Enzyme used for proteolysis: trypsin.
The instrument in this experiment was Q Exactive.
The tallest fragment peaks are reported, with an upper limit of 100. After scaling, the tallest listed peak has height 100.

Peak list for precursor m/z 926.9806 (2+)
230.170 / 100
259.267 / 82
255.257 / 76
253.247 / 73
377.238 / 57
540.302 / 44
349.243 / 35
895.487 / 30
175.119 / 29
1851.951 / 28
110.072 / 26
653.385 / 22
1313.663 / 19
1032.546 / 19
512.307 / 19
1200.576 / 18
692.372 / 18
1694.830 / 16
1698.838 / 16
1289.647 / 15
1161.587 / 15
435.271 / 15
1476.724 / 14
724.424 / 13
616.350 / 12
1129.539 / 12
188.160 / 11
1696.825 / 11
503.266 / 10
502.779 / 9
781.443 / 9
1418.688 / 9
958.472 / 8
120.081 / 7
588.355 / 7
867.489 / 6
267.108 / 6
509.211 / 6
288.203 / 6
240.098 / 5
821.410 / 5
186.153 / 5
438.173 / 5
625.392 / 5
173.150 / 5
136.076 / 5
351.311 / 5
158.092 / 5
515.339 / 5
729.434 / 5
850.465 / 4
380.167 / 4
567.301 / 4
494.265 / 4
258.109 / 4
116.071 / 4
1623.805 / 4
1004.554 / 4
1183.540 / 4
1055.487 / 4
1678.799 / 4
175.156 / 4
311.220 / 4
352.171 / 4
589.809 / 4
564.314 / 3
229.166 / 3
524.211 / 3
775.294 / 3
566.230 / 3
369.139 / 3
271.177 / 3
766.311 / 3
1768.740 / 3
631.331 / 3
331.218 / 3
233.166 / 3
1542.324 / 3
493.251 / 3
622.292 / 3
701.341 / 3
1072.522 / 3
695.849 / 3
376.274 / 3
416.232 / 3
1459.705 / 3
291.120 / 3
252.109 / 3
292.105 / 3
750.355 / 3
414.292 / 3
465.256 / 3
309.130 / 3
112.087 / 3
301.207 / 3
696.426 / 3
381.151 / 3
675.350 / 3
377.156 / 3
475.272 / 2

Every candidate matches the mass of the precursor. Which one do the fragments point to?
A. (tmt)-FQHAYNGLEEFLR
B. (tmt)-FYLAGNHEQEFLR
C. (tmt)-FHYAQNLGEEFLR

Option B.

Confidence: 99%
Interpreted peaks: 175.12 (y1) | 288.20 (y2) | 435.27 (y3) | 564.31 (y4) | 692.37 (y5) | 821.41 (y6) | 958.47 (y7) | 1072.52 (y8) | 1129.54 (y9) | 1200.58 (y10) | 1313.66 (y11) | 1476.72 (y12) | 377.24 (b1) | 540.30 (b2) | 653.39 (b3) | 724.42 (b4) | 781.44 (b5) | 895.49 (b6) | 1032.55 (b7) | 1161.59 (b8) | 1289.65 (b9) | 1418.69 (b10) | 158.09 (y1-NH3) | 271.18 (y2-NH3) | 675.35 (y5-NH3) | 1055.49 (y8-NH3) | 1183.54 (y10-NH3) | 1459.71 (y12-NH3) | 701.34 (b10-NH3++) | 349.24 (a1) | 512.31 (a2) | 625.39 (a3) | 696.43 (a4) | 867.49 (a6) | 1004.55 (a7) | 240.10 (int. EQ-H2O) | 252.11 (int. NH) | 258.11 (int. EQ) | 267.11 (int. HE) | 309.13 (int. GNH) | 380.17 (int. AGNH) | 381.15 (int. NHE) | 438.17 (int. GNHE) | 509.21 (int. NHEQ) | 524.21 (int. HEQE) | 110.07 (Imm-H) | 112.09 (Imm-R-NH3) | 120.08 (Imm-F) | 136.08 (Imm-Y) | 230.17 (tag ion)